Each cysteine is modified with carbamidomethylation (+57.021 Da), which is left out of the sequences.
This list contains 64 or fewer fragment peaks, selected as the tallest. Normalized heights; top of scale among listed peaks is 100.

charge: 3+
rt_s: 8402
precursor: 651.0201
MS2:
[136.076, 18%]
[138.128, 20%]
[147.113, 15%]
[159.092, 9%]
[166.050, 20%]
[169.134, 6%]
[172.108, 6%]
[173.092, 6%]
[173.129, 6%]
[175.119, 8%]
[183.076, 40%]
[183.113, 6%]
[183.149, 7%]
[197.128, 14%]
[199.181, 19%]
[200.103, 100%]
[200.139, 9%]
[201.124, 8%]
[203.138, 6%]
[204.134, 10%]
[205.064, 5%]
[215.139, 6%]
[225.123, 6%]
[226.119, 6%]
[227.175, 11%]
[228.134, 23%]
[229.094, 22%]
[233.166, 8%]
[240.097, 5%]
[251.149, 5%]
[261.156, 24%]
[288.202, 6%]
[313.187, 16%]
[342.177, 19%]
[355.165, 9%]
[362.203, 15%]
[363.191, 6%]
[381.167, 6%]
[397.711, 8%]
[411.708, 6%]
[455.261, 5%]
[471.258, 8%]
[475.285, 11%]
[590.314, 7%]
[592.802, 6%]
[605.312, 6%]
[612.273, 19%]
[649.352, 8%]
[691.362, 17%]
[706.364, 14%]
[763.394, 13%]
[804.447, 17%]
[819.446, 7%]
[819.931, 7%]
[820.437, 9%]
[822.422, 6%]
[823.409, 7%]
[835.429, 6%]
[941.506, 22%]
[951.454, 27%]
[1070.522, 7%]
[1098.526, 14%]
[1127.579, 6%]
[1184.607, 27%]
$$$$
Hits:
#1 AQIINNIGWHLTDLTGGK: 99%
Modified residues: none
Monoisotopic mass: 1950.0323 Da
Matched intensity: 67%
Bonds covered: 16 of 17
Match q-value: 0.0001
From protein: Laminin subunit alpha lam-3 (lam-3, G5ECE3)
Residues: 545-562
Organism: Caenorhabditis elegans
Residues whose order the peaks leave open: A1-Q2
Annotated peaks:
ion	m/z
y(1)	147.113
Imm-W	159.092
a(2)	172.108
y(4)-NH3++	173.092
b(2)-NH3	183.076
internal LT-H2O	197.128
internal II-CO	199.181
b(2)	200.103
internal IN-CO	200.139
y(2)	204.134
internal LT	215.139
internal II	227.175
internal IN	228.134
internal NN	229.094
internal HL	251.149
y(3)	261.156
b(3)	313.187
internal INN	342.177
y(4)	362.203
internal GWH	381.167
internal IINN	455.261
y(9)++	471.258
y(5)	475.285
y(6)	590.314
y(11)++	592.802
y(12)++	649.352
y(7)	691.362
y(13)++	706.364
y(14)++	763.394
y(8)	804.447
y(15)++	819.931
y(15)++ 13C	820.437
y(9)	941.506
y(10)	1127.579
y(11)	1184.607

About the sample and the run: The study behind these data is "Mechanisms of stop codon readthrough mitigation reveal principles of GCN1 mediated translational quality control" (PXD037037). Species in the dataset: Caenorhabditis elegans and Homo sapiens. Proteins were cut into peptides with trypsin. Setup: Q Exactive HF, HCD.